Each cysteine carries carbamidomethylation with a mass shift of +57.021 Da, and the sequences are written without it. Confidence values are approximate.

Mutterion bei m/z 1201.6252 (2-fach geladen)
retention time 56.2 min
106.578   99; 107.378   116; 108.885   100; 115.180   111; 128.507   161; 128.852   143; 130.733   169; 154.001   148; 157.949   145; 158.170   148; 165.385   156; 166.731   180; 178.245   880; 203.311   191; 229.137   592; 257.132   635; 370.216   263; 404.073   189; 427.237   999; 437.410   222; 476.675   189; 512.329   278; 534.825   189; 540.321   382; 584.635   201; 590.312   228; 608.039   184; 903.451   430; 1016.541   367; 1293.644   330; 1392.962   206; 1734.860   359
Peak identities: 427.237 b4; 257.132 b2; 229.137 a2; 903.451 y8; 540.321 b5; 1016.541 y9; 1734.860 y16; 1293.644 y11; 512.329 a5; 370.216 b3; 590.312 y5
Rank 1: [+26.0157]-VMLGIQGGDVLNYINAQKEEGK, probability 0.40; or something unlisted, probability 0.60
Observed mass: 2401.236 Da

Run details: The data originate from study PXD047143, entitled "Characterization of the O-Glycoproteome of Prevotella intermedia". Biological source: Prevotella intermedia ATCC 25611 = DSM 20706. Recorded for this sample: strain: ATCC 25611. The peptides come from proteins digested with trypsin. Acquisition instrument: Orbitrap Fusion Lumos.